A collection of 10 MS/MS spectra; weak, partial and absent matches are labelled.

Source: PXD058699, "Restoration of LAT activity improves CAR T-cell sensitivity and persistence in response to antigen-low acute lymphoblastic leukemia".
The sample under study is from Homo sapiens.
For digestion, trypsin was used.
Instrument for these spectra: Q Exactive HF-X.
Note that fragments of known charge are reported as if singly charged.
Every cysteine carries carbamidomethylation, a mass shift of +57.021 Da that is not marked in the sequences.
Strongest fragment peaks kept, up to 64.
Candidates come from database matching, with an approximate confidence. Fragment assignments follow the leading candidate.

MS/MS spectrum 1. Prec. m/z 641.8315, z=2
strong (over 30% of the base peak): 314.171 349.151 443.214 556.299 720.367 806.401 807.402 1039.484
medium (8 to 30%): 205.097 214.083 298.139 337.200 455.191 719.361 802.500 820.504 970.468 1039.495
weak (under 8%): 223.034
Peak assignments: 1039.495 is b9
Top candidate: LHQS[Phospho]PVPVTPK
Estimated confidence: tentative

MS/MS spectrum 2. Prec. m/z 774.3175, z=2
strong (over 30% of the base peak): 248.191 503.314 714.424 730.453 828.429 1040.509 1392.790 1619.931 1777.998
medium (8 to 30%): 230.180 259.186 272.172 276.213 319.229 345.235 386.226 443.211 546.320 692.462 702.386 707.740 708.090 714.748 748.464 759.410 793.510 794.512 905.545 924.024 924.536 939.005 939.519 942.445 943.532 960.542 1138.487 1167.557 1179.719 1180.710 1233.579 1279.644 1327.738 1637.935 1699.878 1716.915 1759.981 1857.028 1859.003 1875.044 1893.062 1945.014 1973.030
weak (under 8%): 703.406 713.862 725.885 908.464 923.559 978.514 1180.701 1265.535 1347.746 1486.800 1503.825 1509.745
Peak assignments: 272.172 is y2, 443.211 is y8-H3PO4^2, 942.445 is y9-H3PO4, 1233.579 is y12-H3PO4
Top candidate: DTPGHGSGWAET[Phospho]PR
Estimated confidence: tentative
Other contenders: DTPGHGS[Phospho]GWAETPR (speculative); DT[Phospho]PGHGSGWAETPR (speculative)

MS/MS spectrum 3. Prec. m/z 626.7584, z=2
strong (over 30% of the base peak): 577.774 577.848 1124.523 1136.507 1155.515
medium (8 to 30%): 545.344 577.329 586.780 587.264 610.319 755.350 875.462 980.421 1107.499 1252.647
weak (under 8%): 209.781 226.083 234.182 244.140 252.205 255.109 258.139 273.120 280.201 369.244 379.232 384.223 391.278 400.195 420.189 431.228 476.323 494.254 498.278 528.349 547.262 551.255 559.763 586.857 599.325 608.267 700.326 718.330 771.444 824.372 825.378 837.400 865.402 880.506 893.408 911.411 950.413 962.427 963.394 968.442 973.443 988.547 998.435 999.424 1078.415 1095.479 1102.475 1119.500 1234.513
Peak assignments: 551.255 is y4, 608.267 is y5, 755.350 is y6, 244.140 is b2, 1078.415 is b9, 273.120 is y2-NH3, 420.189 is y3-NH3, 824.372 is y7-H3PO4, 911.411 is y8-H3PO4, 998.435 is y9-H3PO4, 400.195 is b4-H3PO4, 547.262 is b5-H3PO4, 718.330 is b7-H3PO4, 865.402 is b8-H3PO4, 980.421 is b9-H3PO4, 577.774 is prec-H3PO4^2
Top candidate: RSSS[Phospho]FGNFDR
Estimated confidence: fair
Other contenders: RSS[Phospho]SFGNFDR (speculative)

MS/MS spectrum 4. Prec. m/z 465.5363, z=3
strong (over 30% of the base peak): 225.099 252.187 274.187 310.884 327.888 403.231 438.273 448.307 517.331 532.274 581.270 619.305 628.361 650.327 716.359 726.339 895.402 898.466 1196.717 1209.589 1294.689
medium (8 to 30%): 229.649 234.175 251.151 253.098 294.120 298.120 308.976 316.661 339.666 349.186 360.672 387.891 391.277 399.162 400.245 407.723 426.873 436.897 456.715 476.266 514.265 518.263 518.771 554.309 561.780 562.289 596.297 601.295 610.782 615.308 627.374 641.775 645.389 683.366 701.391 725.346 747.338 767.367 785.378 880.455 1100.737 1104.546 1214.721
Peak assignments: 274.187 is y2, 403.231 is y3, 532.274 is y4, 619.305 is y5, 716.359 is y6, 399.162 is b4, 514.265 is y4-H2O, 601.295 is y5-H2O, 785.378 is y7-H3PO4, 898.466 is y8-H3PO4, 518.263 is y9-H3PO4^2, 561.780 is y10-H3PO4^2, 1209.589 is y11-H3PO4, 581.270 is b6-H3PO4, 339.666 is b7-H3PO4^2
Top candidate: SSSHLS[Phospho]PSEEVR
Estimated confidence: firm

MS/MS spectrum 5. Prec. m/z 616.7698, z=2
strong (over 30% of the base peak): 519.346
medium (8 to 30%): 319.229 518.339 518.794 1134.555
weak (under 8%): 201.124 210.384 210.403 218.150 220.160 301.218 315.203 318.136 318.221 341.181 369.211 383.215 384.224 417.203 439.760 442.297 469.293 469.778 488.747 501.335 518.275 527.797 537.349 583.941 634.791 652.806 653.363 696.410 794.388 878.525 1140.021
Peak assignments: 218.150 is y2, 315.203 is y3, 794.388 is y7, 201.124 is y2-NH3, 384.224 is y4-H3PO4, 696.410 is y7-H3PO4, 488.747 is y9-H3PO4^2, 341.181 is b4-H3PO4, 653.363 is b7-H3PO4
Top candidate: SALS[Phospho]PSKS[Phospho]PAK
Estimated confidence: fair
Other contenders: S[Phospho]ALSPSKS[Phospho]PAK (speculative)

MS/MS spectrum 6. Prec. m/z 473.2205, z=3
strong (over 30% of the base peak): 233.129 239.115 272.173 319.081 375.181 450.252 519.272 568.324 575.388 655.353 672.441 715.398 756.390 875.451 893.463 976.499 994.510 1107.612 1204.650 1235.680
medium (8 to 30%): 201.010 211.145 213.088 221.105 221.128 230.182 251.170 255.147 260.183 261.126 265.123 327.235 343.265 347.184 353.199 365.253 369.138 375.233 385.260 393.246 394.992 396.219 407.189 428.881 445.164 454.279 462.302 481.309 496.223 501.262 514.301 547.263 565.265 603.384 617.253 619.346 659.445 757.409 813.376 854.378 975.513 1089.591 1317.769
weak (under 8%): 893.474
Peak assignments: 272.173 is y2, 385.260 is y3, 854.378 is y7, 496.223 is y8^2, 213.088 is b2, 255.147 is y2-NH3, 454.279 is y4-H3PO4, 568.324 is y5-H3PO4, 655.353 is y6-H3PO4, 893.463 is y8-H3PO4, 994.510 is y9-H3PO4, 1204.650 is y11-H3PO4
Top candidate: DPLTHTSNS[Phospho]LPR
Estimated confidence: good

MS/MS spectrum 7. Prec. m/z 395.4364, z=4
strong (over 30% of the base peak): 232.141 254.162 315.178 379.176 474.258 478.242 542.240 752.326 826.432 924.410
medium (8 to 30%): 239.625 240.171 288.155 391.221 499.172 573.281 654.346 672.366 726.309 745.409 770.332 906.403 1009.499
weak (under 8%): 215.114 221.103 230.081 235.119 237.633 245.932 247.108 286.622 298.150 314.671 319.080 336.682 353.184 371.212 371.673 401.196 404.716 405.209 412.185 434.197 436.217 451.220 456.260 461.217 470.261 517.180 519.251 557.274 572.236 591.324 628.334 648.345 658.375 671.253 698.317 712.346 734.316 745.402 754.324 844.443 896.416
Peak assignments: 542.240 is y4, 924.410 is b9, 906.403 is b9-H2O, 896.416 is a9
Top candidate: TAYSGVPM[Oxidation]TILSS[Phospho]R
Estimated confidence: tentative
Other contenders: TAYSGVPM[Oxidation]TILS[Phospho]SR (speculative)

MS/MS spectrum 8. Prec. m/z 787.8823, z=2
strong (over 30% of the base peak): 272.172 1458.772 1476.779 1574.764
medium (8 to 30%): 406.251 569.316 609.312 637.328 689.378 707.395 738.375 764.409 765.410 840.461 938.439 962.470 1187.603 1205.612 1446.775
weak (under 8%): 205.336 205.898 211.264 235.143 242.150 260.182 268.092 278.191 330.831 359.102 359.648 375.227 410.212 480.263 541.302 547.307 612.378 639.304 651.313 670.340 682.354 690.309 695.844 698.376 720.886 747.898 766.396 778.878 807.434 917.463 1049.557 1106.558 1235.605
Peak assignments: 272.172 is y2, 938.439 is y8, 637.328 is b5, 807.434 is b7, 1049.557 is b9, 541.302 is y5-H3PO4, 670.340 is y6-H3PO4, 840.461 is y8-H3PO4, 1106.558 is y10-H3PO4, 1235.605 is y11-H3PO4, 682.354 is y12-H3PO4^2, 1205.612 is b11-H3PO4, 778.878 is prec-H2O^2, 1574.764 is prec
Top candidate: LKEEHGIELSS[Phospho]PR
Estimated confidence: good

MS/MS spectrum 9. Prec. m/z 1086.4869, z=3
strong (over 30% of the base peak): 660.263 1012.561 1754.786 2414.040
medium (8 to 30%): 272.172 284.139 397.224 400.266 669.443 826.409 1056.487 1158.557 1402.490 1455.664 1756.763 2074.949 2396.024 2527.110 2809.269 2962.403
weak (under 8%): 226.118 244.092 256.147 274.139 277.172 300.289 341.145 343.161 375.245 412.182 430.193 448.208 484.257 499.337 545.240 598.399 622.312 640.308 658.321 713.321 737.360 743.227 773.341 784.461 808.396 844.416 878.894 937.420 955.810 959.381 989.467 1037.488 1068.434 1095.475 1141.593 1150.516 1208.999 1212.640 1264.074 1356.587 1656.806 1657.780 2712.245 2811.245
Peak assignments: 272.172 is y2, 400.266 is y3, 499.337 is y4, 598.399 is y5, 669.443 is y6, 784.461 is y7, 1012.561 is y9, 1141.593 is y10, 1212.640 is y11, 1455.664 is y12, 1754.786 is y15, 2414.040 is y21, 2527.110 is y22, 1264.074 is y22^2, 274.139 is b3, 448.208 is b5, 844.416 is b8, 2396.024 is y21-H2O, 343.161 is b4-H2O, 430.193 is b5-H2O, 713.321 is b7-H2O, 826.409 is b8-H2O, 226.118 is int(PQ), 244.092 is int(QD), 256.147 is int(PW-CO), 284.139 is int(PW), 341.145 is int(PQD), 397.224 is int(PWL), 484.257 is int(SPWL), 660.263 is int(PQDGFD), 737.360 is int(PWLPQD), 743.227 is int(PSDY[Phospho]AE)
Top candidate: SVSSSPWLPQDGFDPSDY[Phospho]AEPMDAVVKPR
Estimated confidence: good

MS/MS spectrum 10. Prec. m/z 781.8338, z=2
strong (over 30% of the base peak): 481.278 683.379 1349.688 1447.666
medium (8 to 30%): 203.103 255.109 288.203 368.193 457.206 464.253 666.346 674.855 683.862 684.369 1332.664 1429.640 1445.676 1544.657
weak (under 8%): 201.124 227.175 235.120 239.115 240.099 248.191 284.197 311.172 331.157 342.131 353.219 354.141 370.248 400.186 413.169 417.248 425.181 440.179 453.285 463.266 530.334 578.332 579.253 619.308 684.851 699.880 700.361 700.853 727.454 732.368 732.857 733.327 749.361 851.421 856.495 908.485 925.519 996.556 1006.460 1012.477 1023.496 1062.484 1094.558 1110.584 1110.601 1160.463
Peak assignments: 288.203 is y2, 417.248 is y3, 530.334 is y4, 727.454 is y6-H3PO4, 856.495 is y7-H3PO4, 1023.496 is y8-H3PO4, 239.115 is b2-H2O, 240.099 is b2-NH3, 354.141 is b3-NH3, 425.181 is b4-NH3, 732.857 is prec-H3PO4^2
Top candidate: QQNAS[Phospho]ES[Phospho]KLELR
Estimated confidence: good